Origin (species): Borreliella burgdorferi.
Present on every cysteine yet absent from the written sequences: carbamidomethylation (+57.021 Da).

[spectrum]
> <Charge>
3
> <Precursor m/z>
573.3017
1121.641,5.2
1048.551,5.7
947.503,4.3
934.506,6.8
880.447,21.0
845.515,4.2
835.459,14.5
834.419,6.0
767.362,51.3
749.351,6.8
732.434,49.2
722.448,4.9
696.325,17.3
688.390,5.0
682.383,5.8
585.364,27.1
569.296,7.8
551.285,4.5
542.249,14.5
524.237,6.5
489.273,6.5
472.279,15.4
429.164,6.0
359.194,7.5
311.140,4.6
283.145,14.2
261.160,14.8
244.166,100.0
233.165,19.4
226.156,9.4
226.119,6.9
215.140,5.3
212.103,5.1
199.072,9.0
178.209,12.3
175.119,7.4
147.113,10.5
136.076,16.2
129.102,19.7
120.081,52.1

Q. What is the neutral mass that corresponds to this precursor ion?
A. The neutral mass is 1716.883 Da, from (m/z − 1.00728) × 3.

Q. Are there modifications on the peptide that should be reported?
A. Yep: acetylation on the N-terminus and oxidation on M2.

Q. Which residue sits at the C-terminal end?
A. Lysine (K)

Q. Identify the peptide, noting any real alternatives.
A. (+42.01)-DM(+15.99)ETLPGAIFIIDPK
Confidence in the match: 90%

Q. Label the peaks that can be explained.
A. imm. F 120.081 | y1-H2O 129.102 | y1 147.113 | TL internal 215.140 | PGA internal 226.119 | y2-H2O 226.156 | IF-CO internal 233.165 | y2 244.166 | IF internal 261.160 | y3 359.194 | y4 472.279 | FIID internal 489.273 | y5 585.364 | y6 732.434 | y7 845.515

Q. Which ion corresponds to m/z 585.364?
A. m/z 585.364 represents y5, namely the last 5 residues (IIDPK), charge 1+.

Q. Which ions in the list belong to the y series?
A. y1, y2, y3, y4, y5, y6 and y7.

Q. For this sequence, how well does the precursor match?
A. theoretical_mz=573.2954; error=+11.0 ppm.